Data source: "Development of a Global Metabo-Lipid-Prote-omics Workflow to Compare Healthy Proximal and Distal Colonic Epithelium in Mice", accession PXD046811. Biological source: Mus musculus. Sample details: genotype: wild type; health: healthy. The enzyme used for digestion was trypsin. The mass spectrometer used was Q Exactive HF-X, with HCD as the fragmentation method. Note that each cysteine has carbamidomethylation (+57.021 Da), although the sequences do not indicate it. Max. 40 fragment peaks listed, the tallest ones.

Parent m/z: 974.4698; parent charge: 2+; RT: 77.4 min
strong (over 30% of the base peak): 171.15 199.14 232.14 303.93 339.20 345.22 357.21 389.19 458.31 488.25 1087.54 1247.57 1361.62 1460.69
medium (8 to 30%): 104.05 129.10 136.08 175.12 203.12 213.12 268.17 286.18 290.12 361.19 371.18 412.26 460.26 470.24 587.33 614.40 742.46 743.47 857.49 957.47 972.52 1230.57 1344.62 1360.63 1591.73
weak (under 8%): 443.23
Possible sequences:
1) VVSAMVNCN[+0.9840]DDQGVLLGR [0.99]
Mods: deamidation on N9
Elemental formula: C79H134N24O29S2
Calculated mass: 1946.9190 Da
Precursor mass error: +3.1 ppm
Explained intensity: 84%
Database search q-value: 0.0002
From protein: Protein-glutamine gamma-glutamyltransferase 2 (Tgm2, P21981)
Species: Mus musculus
Neutral mass: 1946.925 Da
Peak labels:
  104.05 Imm-M
  171.15 a2
  175.12 y1
  199.14 b2
  232.14 y2
  268.17 b3-H2O
  286.18 b3
  290.12 internal-SAM
  339.20 b4-H2O
  345.22 y3
  357.21 b4
  389.19 internal-VSAM
  458.31 y4
  460.26 a5
  470.24 b5-H2O
  488.25 b5
  587.33 b6
  614.40 y6
  742.46 y7
  857.49 y8
  972.52 y9
  1087.54 y10
  1247.57 y11
  1361.62 y12
  1460.69 y13
  1591.73 y14